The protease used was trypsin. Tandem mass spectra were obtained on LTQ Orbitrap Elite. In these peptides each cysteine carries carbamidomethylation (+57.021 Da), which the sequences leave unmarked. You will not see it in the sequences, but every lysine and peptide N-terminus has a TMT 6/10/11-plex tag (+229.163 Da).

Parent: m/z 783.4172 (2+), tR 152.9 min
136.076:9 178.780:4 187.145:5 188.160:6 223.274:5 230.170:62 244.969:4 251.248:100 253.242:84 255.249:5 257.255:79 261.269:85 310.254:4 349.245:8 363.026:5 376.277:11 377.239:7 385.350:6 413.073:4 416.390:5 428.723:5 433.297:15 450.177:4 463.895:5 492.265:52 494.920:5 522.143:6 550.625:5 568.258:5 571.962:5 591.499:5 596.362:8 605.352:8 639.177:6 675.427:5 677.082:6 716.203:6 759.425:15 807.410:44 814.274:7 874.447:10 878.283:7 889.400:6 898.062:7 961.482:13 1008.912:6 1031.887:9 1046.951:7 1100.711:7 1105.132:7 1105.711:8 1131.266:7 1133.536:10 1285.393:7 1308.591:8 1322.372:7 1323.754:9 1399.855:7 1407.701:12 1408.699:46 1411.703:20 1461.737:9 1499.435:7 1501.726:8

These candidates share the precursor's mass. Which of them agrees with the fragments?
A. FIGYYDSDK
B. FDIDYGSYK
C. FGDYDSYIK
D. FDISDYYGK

Option D.

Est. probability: 99%
Marked peaks: 376.277 [y1], 433.297 [y2], 596.362 [y3], 759.425 [y4], 874.447 [y5], 961.482 [y6], 377.239 [b1], 492.265 [b2], 605.352 [b3], 807.410 [b5], 1133.536 [b7], 428.723 [y5-H2O^2], 349.245 [a1], 136.076 [imm Y], 230.170 [cleaved tag]